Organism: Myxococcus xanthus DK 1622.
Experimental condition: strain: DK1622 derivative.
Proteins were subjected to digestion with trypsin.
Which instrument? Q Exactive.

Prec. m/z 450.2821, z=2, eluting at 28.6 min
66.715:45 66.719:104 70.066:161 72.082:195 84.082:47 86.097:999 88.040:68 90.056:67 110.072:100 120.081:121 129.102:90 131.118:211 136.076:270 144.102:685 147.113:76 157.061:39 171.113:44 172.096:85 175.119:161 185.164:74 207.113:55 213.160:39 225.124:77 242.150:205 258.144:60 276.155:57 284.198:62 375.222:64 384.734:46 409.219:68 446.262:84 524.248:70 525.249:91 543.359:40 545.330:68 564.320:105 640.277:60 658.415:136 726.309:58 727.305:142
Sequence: LQLVAVEK (99%)
Modifications: none
Formula: C41H74N10O12
Intensity explained: 43%
Backbone bonds with an ion: 6 of 7
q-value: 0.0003
Protein match: PBS lyase HEAT-like repeat protein (MXAN_3838, Q1D5Q3)
Protein positions: 254-261
Residues the ladder does not order: L1-Q2
Peaks accounted for:
66.715 45 none
66.719 104 none
70.066 161 none
72.082 195 imm V
84.082 47 imm K-NH3
86.097 999 imm L/I
88.040 68 none
90.056 67 none
110.072 100 none
120.081 121 none
129.102 90 y1-H2O+
131.118 211 none
136.076 270 none
144.102 685 none
147.113 76 y1+
157.061 39 none
171.113 44 none
172.096 85 none
175.119 161 none
185.164 74 none
207.113 55 none
213.160 39 none
225.124 77 b2-NH3+
242.150 205 b2+
258.144 60 y2-H2O+
276.155 57 y2+
284.198 62 int. LVA
375.222 64 y3+
384.734 46 y7-H2O++
409.219 68 none
446.262 84 y4+
524.248 70 none
525.249 91 none
543.359 40 none
545.330 68 y5+
564.320 105 none
640.277 60 none
658.415 136 y6+
726.309 58 none
727.305 142 none